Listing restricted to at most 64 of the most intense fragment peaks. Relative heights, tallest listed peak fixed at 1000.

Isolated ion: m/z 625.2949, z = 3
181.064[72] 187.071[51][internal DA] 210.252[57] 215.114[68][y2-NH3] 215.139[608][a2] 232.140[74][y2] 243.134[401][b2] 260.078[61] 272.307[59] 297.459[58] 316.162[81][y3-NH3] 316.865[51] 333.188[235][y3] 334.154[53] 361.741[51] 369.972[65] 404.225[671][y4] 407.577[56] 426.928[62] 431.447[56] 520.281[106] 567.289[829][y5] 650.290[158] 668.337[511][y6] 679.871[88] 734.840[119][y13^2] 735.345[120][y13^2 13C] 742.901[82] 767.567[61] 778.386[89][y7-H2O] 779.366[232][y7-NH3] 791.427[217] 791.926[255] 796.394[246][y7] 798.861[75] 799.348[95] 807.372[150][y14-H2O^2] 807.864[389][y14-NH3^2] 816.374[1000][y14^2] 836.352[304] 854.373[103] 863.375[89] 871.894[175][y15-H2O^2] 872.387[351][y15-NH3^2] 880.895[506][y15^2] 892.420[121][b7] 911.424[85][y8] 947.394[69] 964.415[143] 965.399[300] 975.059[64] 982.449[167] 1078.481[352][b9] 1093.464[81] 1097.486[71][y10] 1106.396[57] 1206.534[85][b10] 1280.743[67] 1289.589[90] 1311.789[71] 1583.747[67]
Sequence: IEYNRTDADQTYATGR (confidence 99%)
Mods: none; Precursor error: +1.4 ppm; Matched intensity: 68%; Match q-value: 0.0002; Taxon: Chlorobaculum tepidum; Observed mass: 1872.863 Da

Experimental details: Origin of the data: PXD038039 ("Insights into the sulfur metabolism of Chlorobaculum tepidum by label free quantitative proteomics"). The analysed material came from Chlorobaculum tepidum TLS. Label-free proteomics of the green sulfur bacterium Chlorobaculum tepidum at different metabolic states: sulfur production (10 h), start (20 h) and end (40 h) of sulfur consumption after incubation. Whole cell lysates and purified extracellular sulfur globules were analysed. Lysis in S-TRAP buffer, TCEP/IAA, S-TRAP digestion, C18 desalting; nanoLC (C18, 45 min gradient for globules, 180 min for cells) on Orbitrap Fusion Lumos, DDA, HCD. The sample: material: extracellular sulfur globules; time: 40 hours post incubation. The proteins underwent trypsin digestion. The method of fragmentation was HCD.